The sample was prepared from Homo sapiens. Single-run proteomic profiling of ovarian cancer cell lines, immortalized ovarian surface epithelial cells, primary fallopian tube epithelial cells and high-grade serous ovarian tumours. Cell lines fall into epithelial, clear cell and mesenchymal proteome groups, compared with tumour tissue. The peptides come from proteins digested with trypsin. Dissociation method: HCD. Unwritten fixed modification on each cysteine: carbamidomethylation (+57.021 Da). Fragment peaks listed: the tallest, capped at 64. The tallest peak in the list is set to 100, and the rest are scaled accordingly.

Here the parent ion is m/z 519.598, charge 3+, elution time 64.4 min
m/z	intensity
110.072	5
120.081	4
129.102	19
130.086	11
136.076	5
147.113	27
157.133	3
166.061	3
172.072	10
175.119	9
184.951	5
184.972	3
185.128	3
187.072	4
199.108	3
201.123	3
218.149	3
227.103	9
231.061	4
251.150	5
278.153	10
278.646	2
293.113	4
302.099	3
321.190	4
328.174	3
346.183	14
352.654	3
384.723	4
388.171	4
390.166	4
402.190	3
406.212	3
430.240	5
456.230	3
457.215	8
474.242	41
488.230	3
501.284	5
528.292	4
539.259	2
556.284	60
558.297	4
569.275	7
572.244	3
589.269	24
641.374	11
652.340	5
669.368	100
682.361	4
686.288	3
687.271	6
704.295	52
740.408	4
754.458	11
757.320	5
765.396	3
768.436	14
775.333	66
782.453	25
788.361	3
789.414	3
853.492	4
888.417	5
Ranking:
#1 NGRVEIIAN(+0.98)DQGNR	firm
PTMs: deamidation on N9
Explained intensity: 72%
Cleavages seen: 10 of 13
Protein match: Endoplasmic reticulum chaperone BiP (HSPA5, P11021)
Location: 47-60
Organism: Homo sapiens
Measured neutral mass: 1555.772 Da
Order not fixed by the main ion series: N1-G2, V4-E5, G12-N13
What each peak is: 157.13 int(IA-CO) | 172.07 b2 | 175.12 y1 | 185.13 int(IA) | 187.07 int(AN(+0.98)) | 231.06 int(N(+0.98)D) | 278.65 b5 2+ | 302.10 int(AN(+0.98)D) | 328.17 b3 | 346.18 y3 | 352.65 y6 2+ | 388.17 y7 2+ | 456.23 y4-H2O | 457.22 y4-NH3 | 474.24 y4 | 528.29 a5 | 539.26 b5-NH3 | 556.28 b5 | 572.24 y5-NH3 | 589.27 y5 | 641.37 a6 | 652.34 b6-NH3 | 669.37 b6 | 686.29 y6-H2O | 687.27 y6-NH3 | 704.30 y6 | 754.46 a7 | 757.32 y7-H2O | 775.33 y7 | 782.45 b7 | 853.49 b8 | 888.42 y8